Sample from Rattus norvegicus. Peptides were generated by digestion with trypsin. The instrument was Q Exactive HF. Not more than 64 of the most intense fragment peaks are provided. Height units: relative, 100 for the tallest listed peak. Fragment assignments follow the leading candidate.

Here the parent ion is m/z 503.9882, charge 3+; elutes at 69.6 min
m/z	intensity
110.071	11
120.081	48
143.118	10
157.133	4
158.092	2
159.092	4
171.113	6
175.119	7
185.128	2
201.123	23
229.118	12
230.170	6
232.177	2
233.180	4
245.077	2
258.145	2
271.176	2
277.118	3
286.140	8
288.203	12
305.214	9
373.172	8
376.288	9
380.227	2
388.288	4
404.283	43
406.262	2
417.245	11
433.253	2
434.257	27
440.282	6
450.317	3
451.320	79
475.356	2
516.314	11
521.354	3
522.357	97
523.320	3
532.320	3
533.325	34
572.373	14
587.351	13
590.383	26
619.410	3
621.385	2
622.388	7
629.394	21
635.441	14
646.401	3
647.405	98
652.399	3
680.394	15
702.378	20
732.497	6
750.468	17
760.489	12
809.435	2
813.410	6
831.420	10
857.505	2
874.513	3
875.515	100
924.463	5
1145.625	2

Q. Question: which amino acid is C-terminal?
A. Lysine, symbol K.

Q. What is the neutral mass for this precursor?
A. Multiplying (m/z − 1.00728) by 3 gives a neutral mass of 1508.943 Da.

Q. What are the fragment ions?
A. internal GI-CO 143.12 | internal LA-CO 157.13 | internal GI 171.11 | internal LA 185.13 | internal ID-CO 201.12 | internal ID 229.12 | internal SGI 258.15 | internal GID 286.14 | intact tag 305.21 | internal SGID 373.17 | a1 376.29 | b1 404.28 | y1 451.32 | a2 475.36 | y2 522.36 | b3-H2O 572.37 | b3 590.38 | a4 619.41 | b4-H2O 629.39 | y3 635.44 | b4 647.41 | a5 732.50 | y4 750.47 | b5 760.49 | b6-H2O 857.51 | b6 875.52

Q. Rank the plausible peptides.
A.
#1 [TMTpro]-VVSGIDLAK[TMTpro] (confidence 0.99)

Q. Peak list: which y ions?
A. y1, y2, y3 and y4.